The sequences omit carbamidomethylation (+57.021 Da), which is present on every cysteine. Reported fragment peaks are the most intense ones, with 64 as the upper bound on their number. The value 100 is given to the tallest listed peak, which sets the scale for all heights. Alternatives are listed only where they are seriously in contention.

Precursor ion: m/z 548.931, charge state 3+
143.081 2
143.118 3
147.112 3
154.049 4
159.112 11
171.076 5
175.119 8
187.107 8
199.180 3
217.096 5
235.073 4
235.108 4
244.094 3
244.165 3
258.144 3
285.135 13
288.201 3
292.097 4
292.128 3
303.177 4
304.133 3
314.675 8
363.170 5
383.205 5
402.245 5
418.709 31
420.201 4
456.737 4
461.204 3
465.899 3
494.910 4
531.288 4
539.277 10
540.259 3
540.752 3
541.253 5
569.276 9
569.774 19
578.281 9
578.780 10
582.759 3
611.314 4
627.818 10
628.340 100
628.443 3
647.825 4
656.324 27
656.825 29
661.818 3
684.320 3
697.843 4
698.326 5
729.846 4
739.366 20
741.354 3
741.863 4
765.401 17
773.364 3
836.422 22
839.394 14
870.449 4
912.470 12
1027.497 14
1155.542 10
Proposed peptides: {"VSM[Oxidation]GVQDFHPEVQR": "99%"}
Mods: oxidation on M3; Matched intensity: 65%; Precursor neutral mass: 1643.771 Da
Marked peaks: y5 = 628.340, y11++ isotope = 656.825, y11++ = 656.324, y9-NH3++ = 569.774, y6 = 765.401, y8 = 1027.497, internal FH = 285.135, y7 = 912.470, a2 = 159.112, y9 = 1155.542, y9++ isotope = 578.780, y10++ = 627.818, y9-H2O++ = 569.276, y9++ = 578.281, y1 = 175.119, y5++ = 314.675, b2 = 187.107, y3 = 402.245, y6++ = 383.205, internal SM[Oxidation] = 235.073, y12++ = 729.846, y2 = 303.177, y7++ = 456.737, y12-CH4SO++ = 697.843, y5-NH3 = 611.314, internal SM[Oxidation]G = 292.097, y4 = 531.288, y13++ = 773.364, internal QD = 244.094, internal M[Oxidation]GV = 304.133

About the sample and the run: The sample: organism: Bdellovibrio bacteriovorus; material: cells; extract: whole cell extract; method: Q Exactive, HCD, 120 min gradient. Proteins were digested with trypsin. Fragmentation type: HCD.